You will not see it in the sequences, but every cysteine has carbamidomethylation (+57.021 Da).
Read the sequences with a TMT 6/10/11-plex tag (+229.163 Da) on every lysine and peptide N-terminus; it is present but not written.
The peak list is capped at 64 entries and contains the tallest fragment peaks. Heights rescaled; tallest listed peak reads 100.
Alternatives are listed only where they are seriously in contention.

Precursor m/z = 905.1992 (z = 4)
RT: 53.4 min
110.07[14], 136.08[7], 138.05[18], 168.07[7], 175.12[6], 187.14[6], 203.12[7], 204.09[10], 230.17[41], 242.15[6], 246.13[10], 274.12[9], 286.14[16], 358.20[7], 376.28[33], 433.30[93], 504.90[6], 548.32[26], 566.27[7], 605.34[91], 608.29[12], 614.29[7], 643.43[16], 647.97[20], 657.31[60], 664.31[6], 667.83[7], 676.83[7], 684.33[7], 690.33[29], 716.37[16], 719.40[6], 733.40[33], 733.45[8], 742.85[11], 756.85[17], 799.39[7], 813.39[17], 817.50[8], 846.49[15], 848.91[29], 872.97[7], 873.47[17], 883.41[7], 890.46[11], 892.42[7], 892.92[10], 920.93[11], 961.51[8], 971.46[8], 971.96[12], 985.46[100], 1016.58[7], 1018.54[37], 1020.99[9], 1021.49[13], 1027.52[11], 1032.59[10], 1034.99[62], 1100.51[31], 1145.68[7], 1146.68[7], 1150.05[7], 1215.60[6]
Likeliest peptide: CNVSSLHTSHCLASGEVMVSTLGDLQGN[Deamidated]GK
Certainty: 0.99
Molecular formula: C144[13C]8H251N41[15N]2O52S3
Precursor mass error: -0.3 ppm
Intensity explained: 77%
Backbone bonds with an ion: 21 of 29
Protein match: Methanethiol oxidase (Selenbp1, P17563)
Protein positions: 131-160
Species: Mus musculus
Assignments: 376.28 -> y1, 433.30 -> y2, 548.32 -> y3, 605.34 -> y4, 733.40 -> y5, 846.49 -> y6, 961.51 -> y7, 1018.54 -> y8, 890.46 -> b6, 1027.52 -> b7, 1215.60 -> b9, 676.83 -> b10^2+, 756.85 -> b11^2+, 504.90 -> b11^3+, 813.39 -> b12^2+, 848.91 -> b13^2+, 566.27 -> b13^3+, 892.42 -> b14^2+, 920.93 -> b15^2+, 614.29 -> b15^3+, 985.46 -> b16^2+, 657.31 -> b16^3+, 1034.99 -> b17^2+, 690.33 -> b17^3+, 1100.51 -> b18^2+, 1150.05 -> b19^2+, 716.37 -> y5-NH3, 667.83 -> b10-H2O^2+, 883.41 -> b14-H2O^2+, 242.15 -> internal-LQ, 246.13 -> internal-CL-CO, 274.12 -> internal-CL, 286.14 -> internal-GEV, 110.07 -> imm(H), 230.17 -> intact tag, 892.92 -> b14^2+ M+1

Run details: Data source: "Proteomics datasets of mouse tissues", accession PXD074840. The sample originates from Mus musculus. Sample conditions: strain: C57BL/6N; sex: male and female mixed in TMT set. The enzyme used for digestion was trypsin. Setup: Orbitrap Exploris 240, HCD.